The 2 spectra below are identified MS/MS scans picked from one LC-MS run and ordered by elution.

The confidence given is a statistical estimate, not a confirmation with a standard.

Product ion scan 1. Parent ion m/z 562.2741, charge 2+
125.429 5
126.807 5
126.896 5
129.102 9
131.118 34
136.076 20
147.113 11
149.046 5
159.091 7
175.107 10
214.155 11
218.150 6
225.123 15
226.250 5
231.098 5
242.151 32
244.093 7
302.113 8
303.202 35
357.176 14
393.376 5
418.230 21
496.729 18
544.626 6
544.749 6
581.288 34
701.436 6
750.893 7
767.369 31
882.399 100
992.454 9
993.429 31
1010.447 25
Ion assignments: y_1 = 147.113, y_2 = 303.202, y_3 = 418.230, y_4 = 581.288, y_5 = 767.369, y_6 = 882.399, y_7 = 1010.447, b_2 = 242.151, b_3 = 357.176, y_1-18 = 129.102, y_7-18 = 992.454, y_7-17 = 993.429, y_7-18(2+) = 496.729, b_2-17 = 225.123, a_2 = 214.155, int. QD = 244.093, int. DW = 302.113, immonium Y = 136.076, immonium W = 159.091
Possible identities:
- IQDWYDK[+27.9949]K: 85%
- something else: 15%
Calculated mass: 1122.5346 Da
Precursor mass error: -0.8 ppm
Explained intensity: 80%

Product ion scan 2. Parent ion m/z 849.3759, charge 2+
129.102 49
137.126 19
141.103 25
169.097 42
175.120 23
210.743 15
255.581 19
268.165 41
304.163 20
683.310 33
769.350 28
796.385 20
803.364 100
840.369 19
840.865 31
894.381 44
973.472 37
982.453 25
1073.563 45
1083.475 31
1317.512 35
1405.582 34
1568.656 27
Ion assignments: y_1 = 175.120, y_2 = 304.163, y_6 = 803.364, y_8 = 973.472, y_12 = 1405.582, y_13 = 1568.656, b_8 = 894.381, p-17(2+) = 840.369, int. GIP = 268.165, p-17(2+) iso1 = 840.865
Possible identities:
- KYDDSDGIPWSEER selected as M+1: 90%
Calculated mass: 1695.7376 Da
Explained intensity: 49%

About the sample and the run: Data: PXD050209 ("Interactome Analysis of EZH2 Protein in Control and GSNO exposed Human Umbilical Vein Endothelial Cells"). The sample is from Homo sapiens. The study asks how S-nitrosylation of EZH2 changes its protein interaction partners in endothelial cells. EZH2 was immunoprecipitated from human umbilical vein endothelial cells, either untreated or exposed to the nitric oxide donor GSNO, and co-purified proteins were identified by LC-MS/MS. Sample conditions: strain: HUVEC; material: endothelial cell lysate; extract: EZH2 immunoprecipitate; treatment: GSNO; dose: 100 µM. Protease for the digest: trypsin. Which instrument and fragmentation? Orbitrap Exploris 240 and HCD.